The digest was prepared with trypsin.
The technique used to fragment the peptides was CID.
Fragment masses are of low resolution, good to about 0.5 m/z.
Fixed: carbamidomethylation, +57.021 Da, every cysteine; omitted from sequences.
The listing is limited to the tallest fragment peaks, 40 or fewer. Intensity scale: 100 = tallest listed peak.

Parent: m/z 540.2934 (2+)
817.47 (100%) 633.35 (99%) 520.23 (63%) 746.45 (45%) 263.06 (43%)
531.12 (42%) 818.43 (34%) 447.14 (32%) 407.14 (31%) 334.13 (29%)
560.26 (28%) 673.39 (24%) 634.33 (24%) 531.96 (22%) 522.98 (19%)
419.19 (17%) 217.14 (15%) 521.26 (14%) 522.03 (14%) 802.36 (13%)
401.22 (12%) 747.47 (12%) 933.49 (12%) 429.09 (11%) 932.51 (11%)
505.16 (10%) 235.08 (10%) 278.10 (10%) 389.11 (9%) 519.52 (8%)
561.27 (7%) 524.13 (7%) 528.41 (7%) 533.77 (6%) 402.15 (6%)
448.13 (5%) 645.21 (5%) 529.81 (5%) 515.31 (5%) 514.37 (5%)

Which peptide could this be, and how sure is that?
FDALLIEMK, 99%

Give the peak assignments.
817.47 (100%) [y7] 633.35 (99%) [y5] 520.23 (63%) [y4] 746.45 (45%) [y6] 263.06 (43%) [b2]
531.12 (42%) [parent-H2O++] 818.43 (34%) [y7 iso1] 447.14 (32%) [b4] 407.14 (31%) [y3] 334.13 (29%) [b3]
560.26 (28%) [b5] 673.39 (24%) [b6] 634.33 (24%) [y5 iso1] 531.96 (22%) [?] 522.98 (19%) [?]
419.19 (17%) [a4] 217.14 (15%) [?] 521.26 (14%) [y4 iso1] 522.03 (14%) [?] 802.36 (13%) [b7]
401.22 (12%) [?] 747.47 (12%) [y6 iso1] 933.49 (12%) [b8] 429.09 (11%) [?] 932.51 (11%) [y8]
505.16 (10%) [?] 235.08 (10%) [a2] 278.10 (10%) [y2] 389.11 (9%) [y3-H2O] 519.52 (8%) [?]
561.27 (7%) [b5 iso1] 524.13 (7%) [?] 528.41 (7%) [?] 533.77 (6%) [?] 402.15 (6%) [?]
448.13 (5%) [b4 iso1] 645.21 (5%) [?] 529.81 (5%) [?] 515.31 (5%) [?] 514.37 (5%) [?]

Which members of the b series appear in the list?
b2, b3, b4, b5, b6, b7 and b8.